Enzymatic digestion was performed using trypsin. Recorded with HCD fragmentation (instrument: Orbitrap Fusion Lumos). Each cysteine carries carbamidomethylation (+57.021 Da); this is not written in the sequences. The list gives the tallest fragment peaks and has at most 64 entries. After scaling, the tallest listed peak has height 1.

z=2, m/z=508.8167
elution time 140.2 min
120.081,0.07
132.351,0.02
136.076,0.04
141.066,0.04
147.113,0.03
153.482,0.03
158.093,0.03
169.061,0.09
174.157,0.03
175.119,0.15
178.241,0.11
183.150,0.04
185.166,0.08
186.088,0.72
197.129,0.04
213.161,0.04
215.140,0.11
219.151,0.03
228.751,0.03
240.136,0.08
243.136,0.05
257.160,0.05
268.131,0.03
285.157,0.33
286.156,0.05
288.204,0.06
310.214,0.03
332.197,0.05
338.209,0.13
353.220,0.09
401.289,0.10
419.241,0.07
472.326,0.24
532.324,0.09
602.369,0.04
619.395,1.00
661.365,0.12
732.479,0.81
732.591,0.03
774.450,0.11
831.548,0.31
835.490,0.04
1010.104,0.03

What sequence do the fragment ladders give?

Precursor at m/z 508.8167 and 2+, hence neutral mass 1015.619 Da.

Take water plus a proton (19.018) as the start and read the y series from the C-terminus:
y1 175.119: +156.101 = R
y2 288.204: +113.085 = L/I
y3 401.289: +113.085 = L/I
y4 472.326: +71.037 = A
y5 619.395: +147.069 = F
y6 732.479: +113.084 = L/I
y7 831.548: +99.069 = V
Step from the final y ion to the whole peptide (MH+): 185.08 = tentatively A + N, or G + Q, order unknown

b series, read from the N-terminus, starting from a proton (1.007):
b2 186.088: +185.081 = tentatively A + N, or G + Q, order unknown
b3 285.157: +99.069 = V

Sequence with mass gaps: <185.081>VLFALLR. I and L are not distinguished.

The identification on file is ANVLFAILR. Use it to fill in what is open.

AN accounts for the 185.081 gap (calc. 185.080).
Total: 1015.618 Da calculated, 1015.619 Da from the precursor.

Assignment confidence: high, 99%
Annotated peaks: 120.08 is imm. F, 158.09 is a2, 169.06 is b2-NH3, 175.12 is y1, 185.17 is int. VL-CO, 186.09 is b2, 213.16 is int. VL, 257.16 is a3, 268.13 is b3-NH3, 285.16 is b3, 288.20 is y2, 332.20 is int. LFA, 401.29 is y3, 472.33 is y4, 602.37 is y5-NH3, 619.40 is y5, 732.48 is y6, 831.55 is y7
Probable second peptide in the scan: ELLELPFR (2+, m/z 508.79): 243.14 is b2, 419.24 is y3, 532.32 is y4, 661.37 is y5, 774.45 is y6